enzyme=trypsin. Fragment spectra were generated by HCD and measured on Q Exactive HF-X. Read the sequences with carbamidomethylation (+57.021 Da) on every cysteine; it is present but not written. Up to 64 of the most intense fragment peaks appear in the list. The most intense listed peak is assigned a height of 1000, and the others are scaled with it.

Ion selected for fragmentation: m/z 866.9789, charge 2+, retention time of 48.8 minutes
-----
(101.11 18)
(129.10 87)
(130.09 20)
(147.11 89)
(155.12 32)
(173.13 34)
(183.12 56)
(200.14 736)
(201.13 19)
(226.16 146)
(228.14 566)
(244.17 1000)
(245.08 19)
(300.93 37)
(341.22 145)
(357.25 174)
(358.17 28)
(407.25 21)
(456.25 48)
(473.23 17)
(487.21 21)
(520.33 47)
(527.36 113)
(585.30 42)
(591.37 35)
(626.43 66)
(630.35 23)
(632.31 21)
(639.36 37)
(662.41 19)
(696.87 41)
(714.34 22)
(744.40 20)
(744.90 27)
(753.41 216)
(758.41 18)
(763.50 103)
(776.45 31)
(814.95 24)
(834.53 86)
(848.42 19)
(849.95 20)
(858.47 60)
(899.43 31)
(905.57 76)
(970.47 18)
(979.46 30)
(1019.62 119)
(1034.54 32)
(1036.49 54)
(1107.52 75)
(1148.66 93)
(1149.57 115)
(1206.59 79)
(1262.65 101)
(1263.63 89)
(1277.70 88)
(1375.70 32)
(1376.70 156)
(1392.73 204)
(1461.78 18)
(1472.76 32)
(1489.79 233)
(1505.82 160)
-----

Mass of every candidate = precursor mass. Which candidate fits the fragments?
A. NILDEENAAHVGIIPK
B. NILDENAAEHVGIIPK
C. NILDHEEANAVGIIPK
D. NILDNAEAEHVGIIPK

It's A: NILDEENAAHVGIIPK.

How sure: firm, 99%
Annotation:
- immonium K, 101.11
- y1-18, 129.10
- y1-17, 130.09
- y1, 147.11
- a2, 200.14
- y2-18, 226.16
- b2, 228.14
- y2, 244.17
- internal-DE, 245.08
- b3, 341.22
- y3, 357.25
- internal-LDE, 358.17
- internal-HVGI, 407.25
- b4, 456.25
- internal-LDEE, 487.21
- y5, 527.36
- b5, 585.30
- y6, 626.43
- y12-18^2+, 630.35
- b12^2+, 632.31
- y12^2+, 639.36
- y13^2+, 696.87
- b6, 714.34
- y14-18^2+, 744.40
- y14-17^2+, 744.90
- y14^2+, 753.41
- y7, 763.50
- y8, 834.53
- precursor-17^2+, 858.47
- b8, 899.43
- y9, 905.57
- b9, 970.47
- y10, 1019.62
- b10, 1107.52
- y11, 1148.66
- b11, 1206.59
- y12, 1277.70
- y13-17, 1375.70
- b13, 1376.70
- y13, 1392.73
- b14-17, 1472.76
- b14, 1489.79
- y14, 1505.82